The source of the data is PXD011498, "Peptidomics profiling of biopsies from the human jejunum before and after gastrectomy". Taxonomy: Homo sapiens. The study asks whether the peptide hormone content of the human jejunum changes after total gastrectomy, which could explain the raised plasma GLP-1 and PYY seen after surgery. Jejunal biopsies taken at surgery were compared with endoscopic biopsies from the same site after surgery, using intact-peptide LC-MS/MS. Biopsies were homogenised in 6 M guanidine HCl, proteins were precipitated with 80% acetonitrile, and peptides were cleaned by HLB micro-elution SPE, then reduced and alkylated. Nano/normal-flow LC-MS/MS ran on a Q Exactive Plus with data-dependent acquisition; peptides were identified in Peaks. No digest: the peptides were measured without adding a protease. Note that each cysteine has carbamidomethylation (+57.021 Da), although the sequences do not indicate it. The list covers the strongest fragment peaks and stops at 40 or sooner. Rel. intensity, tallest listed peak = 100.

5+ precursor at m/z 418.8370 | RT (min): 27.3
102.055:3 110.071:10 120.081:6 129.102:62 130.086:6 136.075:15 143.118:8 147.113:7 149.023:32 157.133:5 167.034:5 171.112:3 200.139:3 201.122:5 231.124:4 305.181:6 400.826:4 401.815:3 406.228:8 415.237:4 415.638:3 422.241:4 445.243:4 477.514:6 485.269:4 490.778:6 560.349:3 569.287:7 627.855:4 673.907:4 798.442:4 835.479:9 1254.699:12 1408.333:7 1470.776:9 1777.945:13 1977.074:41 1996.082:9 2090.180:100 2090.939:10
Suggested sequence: LAKHAVSEGTKAVTKYTSAK
ID confidence: strong, 90%
Other possibilities: none
Modified residues: none | Precursor mass error: -2.2 ppm | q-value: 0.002 | Precursor neutral mass: 2089.149 Da | Stretches of unproven order: A2-K3, H4-V6, S7-E8, G9-V13, T14-K15, S18-A19
Peak identities: y(1) (147.113) | y(3) (305.181) | y(4) (406.228) | y(5) (569.287) | y(7) (798.442) | y(12) (1254.699) | y(12) 2+ (627.855) | y(14) (1470.776) | y(17) (1777.945) | y(19) (1977.074) | y(1)-H2O (129.102) | y(1)-NH3 (130.086) | y(2)-H2O (200.139) | y(2)-NH3 (201.122) | a(2) (157.133) | parent-H2O 5+ (415.237) | immonium E (102.055) | immonium H (110.071) | immonium Y (136.075)